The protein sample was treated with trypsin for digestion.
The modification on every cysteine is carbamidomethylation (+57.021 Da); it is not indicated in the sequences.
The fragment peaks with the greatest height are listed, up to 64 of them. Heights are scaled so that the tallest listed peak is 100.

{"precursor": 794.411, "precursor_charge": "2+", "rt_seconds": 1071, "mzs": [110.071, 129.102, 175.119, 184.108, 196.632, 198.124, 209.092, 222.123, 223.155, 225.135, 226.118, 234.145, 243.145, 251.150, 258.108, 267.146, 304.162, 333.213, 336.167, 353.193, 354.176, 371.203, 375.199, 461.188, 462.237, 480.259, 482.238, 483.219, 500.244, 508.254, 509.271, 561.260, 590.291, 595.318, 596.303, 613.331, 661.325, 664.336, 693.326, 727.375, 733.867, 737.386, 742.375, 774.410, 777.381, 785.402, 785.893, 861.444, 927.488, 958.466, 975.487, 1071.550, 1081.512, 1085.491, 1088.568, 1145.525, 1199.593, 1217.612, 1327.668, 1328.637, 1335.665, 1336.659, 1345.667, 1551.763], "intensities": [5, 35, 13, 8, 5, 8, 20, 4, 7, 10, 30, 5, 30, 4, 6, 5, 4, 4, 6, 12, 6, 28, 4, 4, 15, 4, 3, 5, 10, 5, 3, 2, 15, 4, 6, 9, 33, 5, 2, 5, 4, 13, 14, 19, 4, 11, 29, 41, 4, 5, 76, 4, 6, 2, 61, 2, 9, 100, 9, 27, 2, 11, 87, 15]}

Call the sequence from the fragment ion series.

Precursor m/z 794.411, charge 2+, neutral mass 1586.807 Da.

y series read C-terminus first; origin at water plus a proton (19.018):
y1 175.119: +156.101 = R
y2 304.162: +129.043 = E
y3 375.199: +71.037 = A
y4 462.237: +87.038 = S
y5 590.291: +128.054 = Q
y6 661.325: +71.034 = A
y7 774.410: +113.085 = L/I
y8 861.444: +87.034 = S
y9 975.487: +114.043 = N
y10 1088.568: +113.081 = L/I
y11 1217.612: +129.044 = E
y12 1345.667: +128.055 = Q
Beyond the last y ion, up to the whole peptide (MH+): 242.15 = a gap, perhaps K + N

For the b series, read from the N-terminus and start from a proton (1.007):
b2 243.145: +242.138 = a gap, perhaps E + L/I, or K + N
b3 371.203: +128.058 = Q
b4 500.244: +129.041 = E
b5 613.331: +113.087 = L/I
b6 727.375: +114.044 = N
b8 927.488: +200.113 = a gap, perhaps L/I + S, or T + V

These singly charged ions give only part of the sequence: <242.138>QELNSLAQSAER. L = Leu or Ile.

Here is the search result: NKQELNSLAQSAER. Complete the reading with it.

242.138: NK, 242.138 by calculation
Total: 1586.801 Da calculated, 1586.807 Da from the precursor.

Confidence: 99%
Peaks accounted for: y11 at 1217.61, y12 at 1345.67, y9 at 975.49, y10 at 1088.57, y8 at 861.44, y6 at 661.33, b2-NH3 at 226.12, b2 at 243.15, precursor-NH3++ at 785.89, b3 at 371.20, y12-NH3 at 1328.64, y7 at 774.41, y4 at 462.24, y5 at 590.29, y13++ at 737.39, y1 at 175.12, b3-H2O at 353.19, precursor-H2O++ at 785.40, b4 at 500.24, b2-H2O at 225.14, y12-H2O at 1327.67, b5 at 613.33, y11-H2O at 1199.59, int(QE) at 258.11, b5-NH3 at 596.30, b3-NH3 at 354.18, y12-H2O++ at 664.34, y9-NH3 at 958.47, b6 at 727.38, b4-NH3 at 483.22, y3 at 375.20, b5-H2O at 595.32, y10-NH3 at 1071.55, b8 at 927.49, y2 at 304.16, b4-H2O at 482.24